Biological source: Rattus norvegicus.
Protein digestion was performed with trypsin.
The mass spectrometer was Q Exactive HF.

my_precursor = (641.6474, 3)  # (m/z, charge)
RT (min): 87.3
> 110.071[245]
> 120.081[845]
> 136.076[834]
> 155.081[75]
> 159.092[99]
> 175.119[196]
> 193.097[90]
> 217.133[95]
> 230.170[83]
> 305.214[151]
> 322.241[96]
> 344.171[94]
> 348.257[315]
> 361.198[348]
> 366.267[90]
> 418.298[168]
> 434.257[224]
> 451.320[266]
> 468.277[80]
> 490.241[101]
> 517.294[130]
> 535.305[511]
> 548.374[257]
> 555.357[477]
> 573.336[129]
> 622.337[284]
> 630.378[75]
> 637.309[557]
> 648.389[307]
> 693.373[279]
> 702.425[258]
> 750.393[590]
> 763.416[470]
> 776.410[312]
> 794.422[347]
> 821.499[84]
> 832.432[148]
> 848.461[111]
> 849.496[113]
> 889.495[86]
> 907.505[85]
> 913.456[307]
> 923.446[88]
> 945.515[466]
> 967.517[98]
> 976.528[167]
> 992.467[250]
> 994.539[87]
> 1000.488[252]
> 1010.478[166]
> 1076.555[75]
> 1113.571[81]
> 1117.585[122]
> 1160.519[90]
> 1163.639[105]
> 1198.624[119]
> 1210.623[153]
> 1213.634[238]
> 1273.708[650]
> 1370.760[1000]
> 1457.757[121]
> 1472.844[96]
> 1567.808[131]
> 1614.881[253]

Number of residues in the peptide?
It has 12 residues.

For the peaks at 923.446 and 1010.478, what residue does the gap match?
A gap of 87.032 fits serine (S), residue mass 87.032.

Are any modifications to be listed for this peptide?
Yes. On the peptide: a TMTpro tag on the N-terminus and carbamidomethylation on C5.

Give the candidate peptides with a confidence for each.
{"(tmtpro)-ETLDC(cam)SYLFEWR": "99%"}

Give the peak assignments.
175.12 = y_1, 361.20 = y_2, 490.24 = y_3, 637.31 = y_4, 750.39 = y_5, 913.46 = y_6, 1000.49 = y_7, 1160.52 = y_8, 434.26 = b_1, 535.31 = b_2, 648.39 = b_3, 763.42 = b_4, 923.45 = b_5, 1010.48 = b_6, 344.17 = y_2-NH3, 517.29 = b_2-H2O, 630.38 = b_3-H2O, 992.47 = b_6-H2O, 120.08 = immonium F, 136.08 = immonium Y, 159.09 = immonium W, 305.21 = cleaved tag

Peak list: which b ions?
b1, b2, b3, b4, b5 and b6.

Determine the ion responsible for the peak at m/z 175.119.
The peak at m/z 175.119 is assigned to y_1, which represents the last residue (R), charge 1+.

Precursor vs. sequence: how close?
Theoretical m/z 641.6474; mass error -0.1 ppm.